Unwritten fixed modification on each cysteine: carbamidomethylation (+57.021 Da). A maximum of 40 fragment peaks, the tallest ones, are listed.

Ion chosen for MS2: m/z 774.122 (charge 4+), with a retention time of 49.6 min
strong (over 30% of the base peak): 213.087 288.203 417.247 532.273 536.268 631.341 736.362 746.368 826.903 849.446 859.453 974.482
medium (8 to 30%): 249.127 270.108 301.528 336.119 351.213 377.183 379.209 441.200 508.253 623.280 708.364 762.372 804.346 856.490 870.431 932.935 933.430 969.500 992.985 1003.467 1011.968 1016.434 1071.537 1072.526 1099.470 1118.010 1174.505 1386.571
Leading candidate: LGAHEDILPEERYEPDTGPDLDVDELR (prob. 0.99)
Calculated monoisotopic mass: 3092.4575 Da
Backbone bonds with an ion: 16 of 26
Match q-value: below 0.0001
Neutral mass: 3092.459 Da
Identified fragments: 288.203 is y2, 417.247 is y3, 532.273 is y4, 631.341 is y5, 746.368 is y6, 859.453 is y7, 974.482 is y8, 1071.537 is y9, 536.268 is y9^2, 379.209 is b4, 508.253 is b5, 623.280 is b6, 736.362 is b7, 849.446 is b8, 762.372 is b13^2, 826.903 is b14^2, 932.935 is b16^2, 1011.968 is b18^2, 1118.010 is b20^2, 1003.467 is b18-NH3^2, 351.213 is a4, 708.364 is a7, 213.087 is internal PD, 270.108 is internal GPD, 441.200 is internal PDLD, 933.430 is b16^2 iso1

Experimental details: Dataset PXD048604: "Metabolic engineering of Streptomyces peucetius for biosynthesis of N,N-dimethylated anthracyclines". This sample is of Streptomyces peucetius subsp. caesius origin. Protein digestion was performed with trypsin. Recorded with HCD fragmentation (instrument: Q Exactive HF).